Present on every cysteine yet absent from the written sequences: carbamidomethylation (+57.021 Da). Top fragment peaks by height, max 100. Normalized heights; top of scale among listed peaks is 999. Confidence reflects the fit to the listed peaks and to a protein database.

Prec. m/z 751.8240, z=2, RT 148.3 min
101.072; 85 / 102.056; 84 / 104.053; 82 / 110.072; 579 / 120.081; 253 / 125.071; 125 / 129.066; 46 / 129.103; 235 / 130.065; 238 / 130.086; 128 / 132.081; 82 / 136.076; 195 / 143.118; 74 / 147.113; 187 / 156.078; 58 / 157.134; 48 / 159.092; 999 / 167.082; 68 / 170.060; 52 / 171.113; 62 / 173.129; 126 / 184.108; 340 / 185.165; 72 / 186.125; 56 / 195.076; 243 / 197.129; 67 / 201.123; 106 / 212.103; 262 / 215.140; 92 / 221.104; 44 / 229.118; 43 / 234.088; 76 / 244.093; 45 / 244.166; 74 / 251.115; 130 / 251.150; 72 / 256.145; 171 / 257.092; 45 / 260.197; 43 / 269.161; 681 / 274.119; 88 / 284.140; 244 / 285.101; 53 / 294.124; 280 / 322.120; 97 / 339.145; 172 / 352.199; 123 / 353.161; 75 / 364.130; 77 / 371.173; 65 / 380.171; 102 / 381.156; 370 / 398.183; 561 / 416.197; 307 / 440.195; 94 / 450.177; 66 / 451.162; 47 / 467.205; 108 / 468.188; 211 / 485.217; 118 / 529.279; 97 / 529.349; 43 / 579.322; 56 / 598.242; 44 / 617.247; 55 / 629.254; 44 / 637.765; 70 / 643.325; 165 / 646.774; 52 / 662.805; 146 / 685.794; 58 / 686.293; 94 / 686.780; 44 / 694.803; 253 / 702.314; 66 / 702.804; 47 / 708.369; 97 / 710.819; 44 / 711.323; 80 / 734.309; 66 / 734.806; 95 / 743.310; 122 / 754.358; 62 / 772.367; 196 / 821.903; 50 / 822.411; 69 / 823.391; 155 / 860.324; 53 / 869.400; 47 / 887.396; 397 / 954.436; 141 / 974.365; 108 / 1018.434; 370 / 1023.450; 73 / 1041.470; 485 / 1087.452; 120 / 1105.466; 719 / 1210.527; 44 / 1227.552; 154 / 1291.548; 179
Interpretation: NPWSMDENLM[+15.9949]HI 0.99
Modified residues: oxidation on M10
Mass error: +0.3 ppm
Cleavages seen: 10 of 11
Source protein: Argininosuccinate synthase (ASS1, P00966)
Location: 177-188
Precursor neutral mass: 1501.633 Da
Order not shown by the fragments: H11-I12
What each peak is:
102.056,imm(E)
104.053,imm(M)
110.072,imm(H)
159.092,imm(W)
184.108,a(2)
195.076,b(2)-NH3
212.103,b(2)
244.093,int(EN)
251.150,y(2)-H2O
256.145,int(PW-CO)
269.161,y(2)
274.119,int(WS)
284.140,int(PW)
285.101,int(M[+15.9949]H)
352.199,y(3)-CH4SO
353.161,int(PWS-H2O)
371.173,int(PWS)
380.171,b(3)-H2O
381.156,b(3)-NH3
398.183,b(3)
416.197,y(3)
467.205,b(4)-H2O
468.188,b(4)-NH3
485.217,b(4)
529.279,y(4)
579.322,y(5)-CH4SO
598.242,b(5)-H2O
637.765,y(10)-NH3++
643.325,y(5)
662.805,y(11)-CH4SO++
685.794,y(11)-H2O++
686.293,y(11)-NH3++
694.803,y(11)++
708.369,y(6)-CH4SO
743.310,parent-NH3++
754.358,y(6)-H2O
772.367,y(6)
823.391,y(7)-CH4SO
860.324,b(7)
887.396,y(7)
954.436,y(8)-CH4SO
974.365,b(8)
1018.434,y(8)
1041.470,y(9)-CH4SO
1087.452,b(9)
1105.466,y(9)
1227.552,y(10)-CH4SO
1291.548,y(10)

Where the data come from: Origin (species): Homo sapiens. The sample: method: Q Exactive, LC-MS/MS. These are HCD spectra.